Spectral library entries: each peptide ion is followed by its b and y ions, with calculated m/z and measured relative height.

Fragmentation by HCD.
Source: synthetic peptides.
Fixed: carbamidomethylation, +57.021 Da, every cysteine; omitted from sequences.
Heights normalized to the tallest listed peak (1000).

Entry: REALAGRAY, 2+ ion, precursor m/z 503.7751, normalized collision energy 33
	182.081 643 (y_1)
	253.118 323 (y_2)
	271.158 15 (b_5++)
	286.151 137 (b_2)
	299.669 26 (b_6++)
	357.188 89 (b_3)
	361.203 16 (y_7++)
	377.720 1000 (b_7++)
	409.219 26 (y_3)
	413.238 235 (b_8++)
	466.241 88 (y_4)
	470.272 299 (b_4)
	537.278 193 (y_5)
	541.309 369 (b_5)
	598.331 251 (b_6)
	650.362 191 (y_6)
	721.399 598 (y_7)
	850.442 499 (y_8)

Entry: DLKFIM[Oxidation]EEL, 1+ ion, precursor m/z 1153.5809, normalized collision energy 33
	132.102 17 (y_1)
	229.118 41 (b_2)
	357.213 275 (b_3)
	504.282 1000 (b_4)
	537.222 206 (y_4)
	617.366 444 (b_5)
	650.307 39 (y_5)
	764.401 78 (b_6)
	797.375 17 (y_6)
	893.444 70 (b_7)
	925.470 89 (y_7)
	1022.486 74 (b_8)
	1038.554 45 (y_8)

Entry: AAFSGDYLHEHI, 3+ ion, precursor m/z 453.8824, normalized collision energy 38
	132.102 127 (y_1)
	143.081 508 (b_2)
	268.135 44 (y_4++)
	269.161 1000 (y_2)
	290.150 22 (b_3)
	324.677 59 (y_5++)
	398.203 276 (y_3)
	406.208 123 (y_6++)
	463.722 62 (y_7++)
	492.233 107 (y_8++)
	535.262 598 (y_4)
	535.749 107 (y_9++)
	648.346 246 (y_5)
	811.410 132 (y_6)
	825.378 17 (b_8)
	926.437 53 (y_7)
	983.458 102 (y_8)
	1070.490 105 (y_9)

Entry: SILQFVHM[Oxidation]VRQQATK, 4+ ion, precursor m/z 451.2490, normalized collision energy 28
	147.113 150 (y_1)
	201.123 266 (b_2)
	248.160 26 (y_2)
	319.198 13 (y_3)
	372.198 30 (y_9+++)
	405.221 29 (y_10+++)
	415.746 16 (y_7++)
	442.266 39 (b_4)
	447.256 19 (y_4)
	454.243 66 (y_11+++)
	489.263 42 (y_8++)
	496.930 95 (y_12+++)
	534.624 653 (y_13+++)
	557.793 314 (y_9++)
	572.319 37 (y_14+++)
	607.327 244 (y_10++)
	678.366 27 (b_11++)
	680.861 1000 (y_11++)
	744.891 151 (y_12++)
	777.914 20 (b_13++)
	977.520 18 (y_8)

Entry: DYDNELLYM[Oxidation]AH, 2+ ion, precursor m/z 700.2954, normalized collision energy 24
	156.077 185 (y_1)
	227.114 165 (y_2)
	279.098 278 (b_2)
	374.149 343 (y_3)
	394.124 206 (b_3)
	508.167 81 (b_4)
	537.213 1000 (y_4)
	561.250 18 (y_9++)
	637.210 388 (b_5)
	642.782 21 (y_10++)
	650.297 851 (y_5)
	750.294 158 (b_6)
	763.381 701 (y_6)
	863.378 100 (b_7)
	892.423 197 (y_7)
	1006.466 189 (y_8)
	1026.442 21 (b_8)
	1121.493 319 (y_9)

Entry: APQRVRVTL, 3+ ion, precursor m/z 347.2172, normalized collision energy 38
	132.102 1000 (y_1)
	169.097 62 (b_2)
	233.150 579 (y_2)
	372.248 101 (y_6++)
	436.277 975 (y_7++)
	484.804 885 (y_8++)
	488.319 250 (y_4)
	552.325 128 (b_5)
	587.388 492 (y_5)

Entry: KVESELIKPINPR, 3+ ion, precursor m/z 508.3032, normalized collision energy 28
	175.119 4 (y_1)
	228.171 21 (b_2)
	272.172 22 (y_2)
	298.679 290 (y_5++)
	357.213 12 (b_3)
	362.727 151 (y_6++)
	386.215 50 (y_3)
	419.269 10 (y_7++)
	444.245 6 (b_4)
	475.811 50 (y_8++)
	499.299 55 (y_4)
	512.805 20 (b_9++)
	540.332 13 (y_9++)
	569.348 6 (b_10++)
	573.288 58 (b_5)
	583.848 102 (y_10++)
	596.352 1000 (y_5)
	626.369 8 (b_11++)
	648.370 505 (y_11++)
	686.372 170 (b_6)
	697.904 617 (y_12++)
	724.446 176 (y_6)
	799.456 291 (b_7)
	837.531 49 (y_7)
	927.551 40 (b_8)
	950.615 7 (y_8)

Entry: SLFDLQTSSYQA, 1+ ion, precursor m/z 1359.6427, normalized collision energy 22
	656.289 306 (y_6)
	704.361 514 (b_6)
	784.347 389 (y_7)
	805.409 700 (b_7)
	892.441 404 (b_8)
	897.431 225 (y_8)
	979.473 371 (b_9)
	1142.536 657 (b_10)
	1159.527 380 (y_10)
	1270.595 1000 (b_11)

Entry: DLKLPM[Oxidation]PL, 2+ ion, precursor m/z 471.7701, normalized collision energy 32
	132.102 500 (y_1)
	229.118 193 (b_2)
	229.155 1000 (y_2)
	284.179 143 (b_5++)
	357.213 93 (b_3)
	470.297 448 (b_4)
	473.243 84 (y_4)
	567.350 66 (b_5)
	714.385 198 (b_6)